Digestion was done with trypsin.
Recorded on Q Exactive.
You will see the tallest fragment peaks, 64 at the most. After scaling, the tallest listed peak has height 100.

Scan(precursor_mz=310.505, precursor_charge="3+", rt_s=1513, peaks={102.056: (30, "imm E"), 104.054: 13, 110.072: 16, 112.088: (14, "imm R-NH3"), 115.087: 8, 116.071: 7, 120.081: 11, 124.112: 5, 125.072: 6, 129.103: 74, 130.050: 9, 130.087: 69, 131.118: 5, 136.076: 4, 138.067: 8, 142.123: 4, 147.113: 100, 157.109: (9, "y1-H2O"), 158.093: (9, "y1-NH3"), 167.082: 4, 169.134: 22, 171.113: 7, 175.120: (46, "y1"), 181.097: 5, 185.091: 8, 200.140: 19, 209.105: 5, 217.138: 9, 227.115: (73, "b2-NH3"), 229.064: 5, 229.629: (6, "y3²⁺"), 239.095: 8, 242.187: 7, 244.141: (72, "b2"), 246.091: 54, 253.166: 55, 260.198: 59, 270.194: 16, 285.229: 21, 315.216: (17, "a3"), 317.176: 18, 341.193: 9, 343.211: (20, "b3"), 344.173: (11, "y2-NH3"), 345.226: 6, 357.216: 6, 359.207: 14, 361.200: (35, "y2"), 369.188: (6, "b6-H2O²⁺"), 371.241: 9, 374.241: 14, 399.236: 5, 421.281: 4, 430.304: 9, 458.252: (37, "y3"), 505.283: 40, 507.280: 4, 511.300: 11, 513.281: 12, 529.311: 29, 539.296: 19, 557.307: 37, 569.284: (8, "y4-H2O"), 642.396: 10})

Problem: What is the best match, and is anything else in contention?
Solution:
* SRVEPWR (98%)

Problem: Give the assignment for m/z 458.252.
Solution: The peak at m/z 458.252 is y3: the last 3 residues (PWR), charge 1+.